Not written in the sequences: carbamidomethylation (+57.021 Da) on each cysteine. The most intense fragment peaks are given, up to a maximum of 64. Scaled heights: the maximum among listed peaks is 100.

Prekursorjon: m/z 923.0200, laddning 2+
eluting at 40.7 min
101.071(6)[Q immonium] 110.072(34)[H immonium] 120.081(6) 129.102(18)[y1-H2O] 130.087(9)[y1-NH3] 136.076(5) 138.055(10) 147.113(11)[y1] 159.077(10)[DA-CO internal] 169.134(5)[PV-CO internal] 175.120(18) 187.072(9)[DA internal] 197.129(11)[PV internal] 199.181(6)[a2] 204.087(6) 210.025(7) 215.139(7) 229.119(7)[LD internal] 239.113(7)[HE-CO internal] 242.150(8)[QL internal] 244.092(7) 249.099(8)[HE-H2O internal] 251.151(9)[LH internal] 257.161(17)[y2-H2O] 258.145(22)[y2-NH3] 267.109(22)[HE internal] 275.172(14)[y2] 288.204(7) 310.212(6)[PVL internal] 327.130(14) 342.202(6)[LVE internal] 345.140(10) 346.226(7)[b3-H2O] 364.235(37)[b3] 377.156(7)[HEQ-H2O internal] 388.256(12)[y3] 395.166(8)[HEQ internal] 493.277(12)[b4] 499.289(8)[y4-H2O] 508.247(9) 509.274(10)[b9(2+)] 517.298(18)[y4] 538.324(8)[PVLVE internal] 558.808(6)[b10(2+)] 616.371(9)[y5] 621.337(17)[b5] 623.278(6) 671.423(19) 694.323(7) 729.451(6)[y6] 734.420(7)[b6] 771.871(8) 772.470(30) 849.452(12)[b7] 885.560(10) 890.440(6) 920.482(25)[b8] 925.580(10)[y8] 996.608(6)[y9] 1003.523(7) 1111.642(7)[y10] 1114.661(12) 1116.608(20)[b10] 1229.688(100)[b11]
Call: ILHEQLDAPVLVEIQK (good)
Calculated mass: 1844.0407 Da; Backbone bonds with an ion: 13 of 15; From protein: Regulator of G-protein signaling 22 (RGS22, Q8NE09); Residues: 941-956; Residues whose order the peaks leave open: I1-H3

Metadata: Sample: Homo sapiens. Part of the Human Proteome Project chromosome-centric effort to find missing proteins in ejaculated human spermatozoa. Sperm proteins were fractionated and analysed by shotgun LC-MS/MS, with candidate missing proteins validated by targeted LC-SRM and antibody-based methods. Experimental condition: material: ejaculated spermatozoa. The peptides come from proteins digested with trypsin. These are HCD spectra.